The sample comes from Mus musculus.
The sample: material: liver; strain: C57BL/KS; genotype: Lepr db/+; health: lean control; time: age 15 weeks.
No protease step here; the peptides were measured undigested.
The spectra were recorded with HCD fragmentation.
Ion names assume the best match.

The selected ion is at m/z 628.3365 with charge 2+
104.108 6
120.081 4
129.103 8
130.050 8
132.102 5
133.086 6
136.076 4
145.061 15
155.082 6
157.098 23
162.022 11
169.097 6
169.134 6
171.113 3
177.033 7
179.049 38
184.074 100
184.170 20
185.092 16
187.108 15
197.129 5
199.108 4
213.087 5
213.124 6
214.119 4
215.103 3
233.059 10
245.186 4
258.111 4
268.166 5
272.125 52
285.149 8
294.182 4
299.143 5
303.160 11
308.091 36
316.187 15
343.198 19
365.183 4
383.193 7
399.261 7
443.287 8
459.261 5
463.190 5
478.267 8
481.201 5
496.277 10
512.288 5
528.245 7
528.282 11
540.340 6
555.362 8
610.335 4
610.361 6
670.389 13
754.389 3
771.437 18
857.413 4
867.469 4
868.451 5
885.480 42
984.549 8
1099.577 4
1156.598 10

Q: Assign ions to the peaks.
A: y1 (132.102), y2 (245.186), y4 (399.261), y5 (555.362), y6 (670.389), y7 (771.437), y8 (885.480), y9 (984.549), y10 (1099.577), y11 (1156.598), b2 (157.098), b3 (272.125), b8 (857.413), y8-H2O (867.469), y8-NH3 (868.451), a2 (129.103), internal-PGL (268.166)

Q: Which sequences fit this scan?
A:
  VGDVNTDRPGLL, 99%

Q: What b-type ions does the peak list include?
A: b2, b3 and b8.